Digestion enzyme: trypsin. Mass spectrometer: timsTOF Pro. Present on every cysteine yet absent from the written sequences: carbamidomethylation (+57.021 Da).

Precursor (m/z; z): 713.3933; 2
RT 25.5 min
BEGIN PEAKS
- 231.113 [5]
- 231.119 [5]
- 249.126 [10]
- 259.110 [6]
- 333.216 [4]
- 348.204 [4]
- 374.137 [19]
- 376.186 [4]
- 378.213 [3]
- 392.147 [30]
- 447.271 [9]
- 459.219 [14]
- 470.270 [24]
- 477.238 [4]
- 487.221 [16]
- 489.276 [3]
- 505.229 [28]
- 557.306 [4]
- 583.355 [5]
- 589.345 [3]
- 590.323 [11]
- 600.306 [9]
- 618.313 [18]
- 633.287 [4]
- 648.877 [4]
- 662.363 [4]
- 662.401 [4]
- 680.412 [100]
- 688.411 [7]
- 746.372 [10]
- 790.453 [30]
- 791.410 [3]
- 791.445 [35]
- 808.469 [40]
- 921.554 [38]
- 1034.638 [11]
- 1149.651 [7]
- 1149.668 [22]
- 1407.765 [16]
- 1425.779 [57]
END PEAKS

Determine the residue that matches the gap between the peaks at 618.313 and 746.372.
The gap amounts to 128.059; the matching residue is glutamine (Q) at residue mass 128.059.

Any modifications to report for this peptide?
No reportable modification.

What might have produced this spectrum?
#1 EFDLLQPIHVSK (0.99)

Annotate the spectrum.
333.22 y(3) +VSK | 470.27 y(4) +H | 583.36 y(5) +I | 680.41 y(6) +P | 808.47 y(7) +Q | 921.55 y(8) +L | 1034.64 y(9) +L | 1149.67 y(10) +D | 648.88 y(11)(2+) +F | 392.15 b(3) +EFD | 505.23 b(4) +L | 618.31 b(5) +L | 746.37 b(6) +Q | 662.40 y(6)-H2O | 790.45 y(7)-H2O | 791.45 y(7)-NH3 | 259.11 b(2)-H2O | 374.14 b(3)-H2O | 487.22 b(4)-H2O | 600.31 b(5)-H2O | 249.13 a(2) | 477.24 a(4) | 590.32 a(5) | 1425.78 precursor | 348.20 internal-PIH | 376.19 internal-FDL | 447.27 internal-PIHV | 489.28 internal-FDLL